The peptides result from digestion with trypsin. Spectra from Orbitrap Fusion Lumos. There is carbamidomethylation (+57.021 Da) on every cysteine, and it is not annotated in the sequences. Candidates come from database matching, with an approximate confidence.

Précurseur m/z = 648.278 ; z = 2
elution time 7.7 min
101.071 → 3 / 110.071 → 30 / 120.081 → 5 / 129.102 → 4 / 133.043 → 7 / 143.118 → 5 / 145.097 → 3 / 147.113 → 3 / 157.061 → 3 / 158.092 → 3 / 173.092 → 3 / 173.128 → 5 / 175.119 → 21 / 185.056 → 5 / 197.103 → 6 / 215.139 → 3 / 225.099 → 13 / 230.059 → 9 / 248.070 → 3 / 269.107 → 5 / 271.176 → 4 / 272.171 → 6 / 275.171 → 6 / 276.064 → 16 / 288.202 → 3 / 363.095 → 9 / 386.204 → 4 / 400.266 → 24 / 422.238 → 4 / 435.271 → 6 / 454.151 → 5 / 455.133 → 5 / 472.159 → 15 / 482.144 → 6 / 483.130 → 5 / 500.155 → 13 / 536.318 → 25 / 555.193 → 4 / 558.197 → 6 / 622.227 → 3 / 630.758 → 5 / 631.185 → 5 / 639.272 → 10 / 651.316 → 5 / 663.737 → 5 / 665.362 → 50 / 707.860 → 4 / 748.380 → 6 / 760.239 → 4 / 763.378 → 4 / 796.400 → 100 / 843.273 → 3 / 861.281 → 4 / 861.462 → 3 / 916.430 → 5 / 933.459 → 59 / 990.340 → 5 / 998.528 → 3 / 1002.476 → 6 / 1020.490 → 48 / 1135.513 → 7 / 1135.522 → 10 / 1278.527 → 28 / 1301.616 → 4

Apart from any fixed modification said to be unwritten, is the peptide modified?
The answer is no.

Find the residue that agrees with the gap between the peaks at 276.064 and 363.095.
Observed difference: 87.031. Matching residue: serine (S). Residue mass: 87.032.

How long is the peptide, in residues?
The peptide is 10 residues long.

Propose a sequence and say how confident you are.
CDSHMETFLR, probability 0.99

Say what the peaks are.
175.119 is y1, 288.202 is y2, 435.271 is y3, 536.318 is y4, 665.362 is y5, 796.400 is y6, 933.459 is y7, 1020.490 is y8, 1135.522 is y9, 276.064 is b2, 363.095 is b3, 500.155 is b4, 760.239 is b6, 861.281 is b7, 158.092 is y1-NH3, 271.176 is y2-NH3, 916.430 is y7-NH3, 1002.476 is y8-H2O, 482.144 is b4-H2O, 843.273 is b7-H2O, 990.340 is b8-H2O, 133.043 is a1, 248.070 is a2, 472.159 is a4, 639.272 is prec-H2O 2+, 197.103 is int SH-CO, 225.099 is int SH, 269.107 is int HM, 110.071 is imm H, 120.081 is imm F

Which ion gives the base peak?
m/z 796.400 is assigned as y6, that is, the last 6 residues (METFLR), charge 1+.

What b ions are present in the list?
b2, b3, b4, b6 and b7.

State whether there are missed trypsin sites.
Count: 0.